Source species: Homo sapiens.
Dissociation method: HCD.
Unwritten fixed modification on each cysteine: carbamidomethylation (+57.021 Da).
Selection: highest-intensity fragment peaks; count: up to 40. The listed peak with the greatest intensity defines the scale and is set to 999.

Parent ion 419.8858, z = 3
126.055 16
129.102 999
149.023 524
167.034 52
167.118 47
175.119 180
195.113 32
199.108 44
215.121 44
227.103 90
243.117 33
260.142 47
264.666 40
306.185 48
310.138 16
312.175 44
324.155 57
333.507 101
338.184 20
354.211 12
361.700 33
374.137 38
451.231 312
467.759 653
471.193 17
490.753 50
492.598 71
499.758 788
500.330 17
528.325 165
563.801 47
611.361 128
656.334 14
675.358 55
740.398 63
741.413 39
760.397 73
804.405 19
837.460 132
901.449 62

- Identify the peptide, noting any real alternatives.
  * MKPPEM[+15.9949]PQKR (prob. 99%)

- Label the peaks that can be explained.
  y1: 175.119
b2-NH3: 243.117
b2: 260.142
y4++: 264.666
y5-CH4SO++: 306.185
int. PPE: 324.155
y8+++: 333.507
y5++: 338.184
int. PQK: 354.211
int. PEM[+15.9949]: 374.137
y7++: 451.231
y8-CH4SO++: 467.759
int. PPEM[+15.9949]: 471.193
y8-H2O++: 490.753
y8++: 499.758
y4: 528.325
y9++: 563.801
y5-CH4SO: 611.361
y5: 675.358
y6: 804.405
y7-CH4SO: 837.460
y7: 901.449